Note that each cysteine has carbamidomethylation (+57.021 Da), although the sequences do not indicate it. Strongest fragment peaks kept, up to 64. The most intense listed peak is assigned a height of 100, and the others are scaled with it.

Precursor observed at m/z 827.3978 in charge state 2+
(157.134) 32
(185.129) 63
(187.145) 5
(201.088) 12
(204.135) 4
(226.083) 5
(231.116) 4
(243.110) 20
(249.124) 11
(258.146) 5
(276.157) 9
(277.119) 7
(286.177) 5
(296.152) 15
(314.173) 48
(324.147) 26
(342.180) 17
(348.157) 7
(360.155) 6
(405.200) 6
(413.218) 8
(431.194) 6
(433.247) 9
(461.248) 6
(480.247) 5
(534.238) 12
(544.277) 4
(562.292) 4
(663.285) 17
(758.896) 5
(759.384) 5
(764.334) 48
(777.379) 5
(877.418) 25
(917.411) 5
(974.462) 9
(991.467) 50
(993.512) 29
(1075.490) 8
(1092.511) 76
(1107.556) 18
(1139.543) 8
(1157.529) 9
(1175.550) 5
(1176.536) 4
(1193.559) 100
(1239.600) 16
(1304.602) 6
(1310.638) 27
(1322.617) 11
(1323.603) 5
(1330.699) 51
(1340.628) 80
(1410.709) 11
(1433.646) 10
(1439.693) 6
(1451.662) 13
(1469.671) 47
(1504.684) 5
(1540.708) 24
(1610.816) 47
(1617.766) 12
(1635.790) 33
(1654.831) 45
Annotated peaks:
y2 +EK 276.157
y3 +E 405.200
y4 +E 534.238
y5 +E 663.285
y6 +T 764.334
y7 +L 877.418
y8 +N 991.467
y9 +T 1092.511
y10 +T 1193.559
y11 +F 1340.628
y12 +E 1469.671
y13 +A 1540.708
b2 +IA 185.129
b3 +E 314.173
b5 +FT 562.292
b7 +TN 777.379
y2-18 258.146
y9-17 1075.490
y10-18 1175.550
y10-17 1176.536
y11-18 1322.617
y11-17 1323.603
y12-18 1451.662
b5-18 544.277
a2 157.134
a3 286.177
internal AE 201.088
internal FT 249.124
internal EF 277.119
internal AEF 348.157
Plausible peptides: {"IAEFTTNLTEEEEK": "99%"}
Elemental formula: C71H112N16O29; Theoretical neutral mass: 1652.7781 Da; Intensity explained: 60%; Bonds covered: 12 of 13; From protein: Myosin-9 (MYH9, P35579); Position in protein: 1001-1014; Taxon: Homo sapiens; Measured neutral mass: 1652.781 Da; Residues the ladder does not order: E13-K14

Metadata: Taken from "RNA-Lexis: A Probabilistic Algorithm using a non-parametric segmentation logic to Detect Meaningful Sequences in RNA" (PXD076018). Sample organism: Homo sapiens. Peptides were produced with trypsin as the protease. Spectra were acquired on Orbitrap Exploris 480. Where isotope peaks gave a fragment's charge, it was converted to its singly charged m/z.